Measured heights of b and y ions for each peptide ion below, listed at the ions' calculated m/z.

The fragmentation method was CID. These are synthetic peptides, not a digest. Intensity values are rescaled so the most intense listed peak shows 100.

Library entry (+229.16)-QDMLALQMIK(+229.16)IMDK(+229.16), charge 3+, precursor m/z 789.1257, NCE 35
358.229;6 "b1"
376.276;47 "y1"
473.256;31 "b2"
491.303;8 "y2"
546.846;9 "y5++"
603.388;7 "y6++"
604.296;13 "b3"
622.343;17 "y3"
668.908;12 "y7++"
717.380;26 "b4"
732.938;6 "y8++"
735.427;19 "y4"
815.975;35 "b10++"
824.998;12 "y10++"
872.517;23 "b11++"
881.540;10 "y11++"
901.501;10 "b6"
938.037;8 "b12++"
947.061;45 "y12++"
995.551;100 "b13++"
1004.574;25 "y13++"
1029.560;8 "b7"
1092.685;9 "y5"
1160.600;6 "b8"
1205.769;3 "y6"
1273.685;7 "b9"
1336.810;3 "y7"
1464.868;1 "y8"

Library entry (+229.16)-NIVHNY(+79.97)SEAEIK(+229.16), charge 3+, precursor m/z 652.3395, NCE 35
344.213;7 "b1"
345.223;1 "y4++"
347.216;16 "b4++"
376.276;73 "y1"
404.237;27 "b5++"
453.261;2 "y6++"
457.297;11 "b2"
489.360;58 "y2"
525.752;86 "b6++"
556.366;33 "b3"
569.268;26 "b7++"
574.776;4 "y7++"
618.402;54 "y3"
633.789;39 "b8++"
669.308;61 "b9++"
689.440;46 "y4"
693.424;26 "b4"
700.326;19 "y9++"
733.829;100 "b10++"
749.861;7 "y10++"
790.371;31 "b11++"
806.403;3 "y11++"
807.467;4 "b5"
818.482;14 "y5"
905.514;28 "y6"
1050.497;2 "b6"
1148.544;8 "y7"
1262.587;2 "y8"

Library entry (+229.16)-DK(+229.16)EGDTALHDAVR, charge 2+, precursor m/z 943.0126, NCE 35
345.224;21 "y3"
460.251;3 "y4"
588.319;2 "b7++"
597.310;4 "y5"
644.861;4 "b8++"
702.455;3 "b2"
710.394;5 "y6"
713.391;3 "b9++"
770.904;100 "b10++"
781.432;4 "y7"
806.423;13 "b11++"
831.498;13 "b3"
855.957;18 "b12++"
882.479;65 "y8"
888.519;6 "b4"
997.506;2 "y9"
1003.546;56 "b5"
1054.528;14 "y10"
1104.594;2 "b6"
1175.631;5 "b7"
1183.570;3 "y11"
1288.715;8 "b8"
1425.774;4 "b9"
1540.801;30 "b10"
1611.838;2 "b11"
1710.906;7 "b12"

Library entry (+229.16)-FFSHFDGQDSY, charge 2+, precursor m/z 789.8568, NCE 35
377.239;4 "b1"
384.140;2 "y3"
448.237;7 "b5++"
505.750;28 "b6++"
512.199;1 "y4"
524.307;8 "b2"
528.207;2 "y9++"
534.261;13 "b7++"
569.220;4 "y5"
598.290;41 "b8++"
611.339;16 "b3"
655.804;100 "b9++"
684.247;10 "y6"
699.320;70 "b10++"
748.398;38 "b4"
831.316;10 "y7"
895.466;32 "b5"
968.374;5 "y8"
1010.493;35 "b6"
1055.406;4 "y9"
1067.515;8 "b7"
1195.573;4 "b8"
1202.475;3 "y10"
1310.600;1 "b9"

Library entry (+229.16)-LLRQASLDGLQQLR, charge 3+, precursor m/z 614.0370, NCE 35
175.119;1 "y1"
288.203;1 "y2"
306.723;8 "b3++"
343.254;5 "b1"
370.753;2 "b4++"
406.271;2 "b5++"
415.230;1 "y7++"
416.262;4 "y3"
449.787;5 "b6++"
456.338;6 "b2"
506.329;4 "b7++"
515.288;8 "y9++"
544.320;8 "y4"
563.843;100 "b8++"
592.353;34 "b9++"
648.896;12 "b10++"
657.404;6 "y5"
692.886;2 "y12++"
712.925;25 "b11++"
714.426;82 "y6"
749.428;7 "y13++"
776.954;32 "b12++"
811.535;5 "b5"
829.453;16 "y7"
833.496;12 "b13++"
898.567;2 "b6"
942.537;5 "y8"
1011.651;2 "b7"
1029.569;5 "y9"
1100.606;2 "y10"
1228.664;3 "y11"
1296.784;1 "b10"

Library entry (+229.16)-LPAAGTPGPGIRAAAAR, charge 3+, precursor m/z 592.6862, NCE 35
175.119;1 "y1"
230.137;15 "y5++"
343.254;15 "b1"
459.267;1 "y5"
511.344;3 "b3"
518.804;3 "y11++"
582.381;1 "b4"
597.839;2 "y13++"
633.357;3 "y14++"
639.403;3 "b5"
659.396;1 "b12++"
668.876;2 "y15++"
717.402;100 "y16++"
740.450;6 "b6"
765.951;2 "b15++"
801.470;9 "b16++"